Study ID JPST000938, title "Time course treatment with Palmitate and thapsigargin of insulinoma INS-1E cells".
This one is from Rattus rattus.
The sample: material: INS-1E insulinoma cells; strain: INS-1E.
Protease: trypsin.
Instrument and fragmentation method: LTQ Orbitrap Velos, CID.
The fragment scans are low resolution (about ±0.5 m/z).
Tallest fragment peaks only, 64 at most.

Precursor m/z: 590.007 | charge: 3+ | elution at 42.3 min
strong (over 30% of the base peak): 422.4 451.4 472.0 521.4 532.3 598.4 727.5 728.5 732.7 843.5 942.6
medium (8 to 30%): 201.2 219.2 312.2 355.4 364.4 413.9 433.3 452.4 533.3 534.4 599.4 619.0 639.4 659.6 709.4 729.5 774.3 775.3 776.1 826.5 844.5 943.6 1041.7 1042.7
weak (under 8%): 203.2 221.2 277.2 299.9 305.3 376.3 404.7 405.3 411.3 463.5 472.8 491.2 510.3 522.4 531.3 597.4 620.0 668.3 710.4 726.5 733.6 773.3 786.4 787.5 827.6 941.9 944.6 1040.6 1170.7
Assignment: (+304.21)-QVPVDVVEM(+15.99)K(+304.21)
Assignment confidence: 99%
Not ruled out: nothing close
Chemical formula: C64[13C]14H134N18[15N]2O23S
Theoretical neutral mass: 1767.0062 Da
Share of listed intensity explained: 67%
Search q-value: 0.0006
Source protein: Eukaryotic translation initiation factor 3 subunit B (Eif3b, Q4G061)
Location: 536-545
Neutral mass: 1766.999 Da
Residues whose order the peaks leave open: P3-V4
Explained peaks:
y1	451.4
y2	598.4
y2++	299.9
y3	727.5
y3++	364.4
y4	826.5
y6	1040.6
y8++	619.0
b1	433.3
b2	532.3
b5	843.5
b5++	422.4
b6	942.6
b6++	472.0
b7	1041.7
b8	1170.7
y3-H2O	709.4
a1	405.3
b9++ or y9-H2O++	659.6
y1 iso1	452.4
b2 iso1	533.3
y2 iso1	599.4
y4 iso1	827.6
b5 iso1	844.5
b6 iso1	943.6
b7 iso1	1042.7